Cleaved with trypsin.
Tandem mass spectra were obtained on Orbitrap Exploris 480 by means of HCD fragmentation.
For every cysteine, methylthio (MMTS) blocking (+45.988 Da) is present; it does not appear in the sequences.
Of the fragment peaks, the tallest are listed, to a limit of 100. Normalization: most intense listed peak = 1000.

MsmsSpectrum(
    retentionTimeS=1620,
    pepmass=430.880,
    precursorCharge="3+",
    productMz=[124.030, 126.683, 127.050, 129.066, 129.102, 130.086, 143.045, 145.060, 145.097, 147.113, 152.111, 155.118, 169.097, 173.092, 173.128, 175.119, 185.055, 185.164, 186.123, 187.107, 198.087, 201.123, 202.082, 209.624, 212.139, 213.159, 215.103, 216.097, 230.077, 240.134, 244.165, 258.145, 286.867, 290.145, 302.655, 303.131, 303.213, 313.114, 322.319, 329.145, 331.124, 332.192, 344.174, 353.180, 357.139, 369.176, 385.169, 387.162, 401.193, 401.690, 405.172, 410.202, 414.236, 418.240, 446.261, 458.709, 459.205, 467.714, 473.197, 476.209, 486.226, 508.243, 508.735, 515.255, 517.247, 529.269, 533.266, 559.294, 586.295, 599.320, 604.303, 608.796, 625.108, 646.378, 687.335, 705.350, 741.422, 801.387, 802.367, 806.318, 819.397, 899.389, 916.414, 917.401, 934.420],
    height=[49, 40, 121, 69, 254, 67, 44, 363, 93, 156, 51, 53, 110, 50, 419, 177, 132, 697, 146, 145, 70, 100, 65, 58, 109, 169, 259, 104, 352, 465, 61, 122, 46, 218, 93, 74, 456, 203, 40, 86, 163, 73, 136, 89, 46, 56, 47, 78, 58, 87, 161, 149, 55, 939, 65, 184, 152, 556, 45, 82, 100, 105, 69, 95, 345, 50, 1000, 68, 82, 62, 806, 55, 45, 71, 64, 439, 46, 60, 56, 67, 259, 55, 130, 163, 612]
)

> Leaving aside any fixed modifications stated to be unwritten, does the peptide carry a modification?
Yes. Reportable: deamidation on N9.

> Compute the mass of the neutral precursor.
1289.618 Da, calculated as (m/z − 1.00728) × 3.

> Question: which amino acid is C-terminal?
Arginine [R].

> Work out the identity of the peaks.
y(5)	604.303
y(2)	303.213
y(6)	705.350
y(1)	175.119
b(10)	917.401
y(6)-H2O^2+	344.174
b(6)	515.255
y(5)^2+	302.655
y(6)^2+	353.180
y(5)-H2O	586.295
b(8)	687.335
b(9)	802.367
b(10)-H2O	899.389
y(2)^2+	152.111

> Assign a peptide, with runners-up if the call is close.
AVASEGATN[Deamidated]DAKR
Confidence: 0.85
Could also be: AVSAEGATN[Deamidated]DAKR (0.05)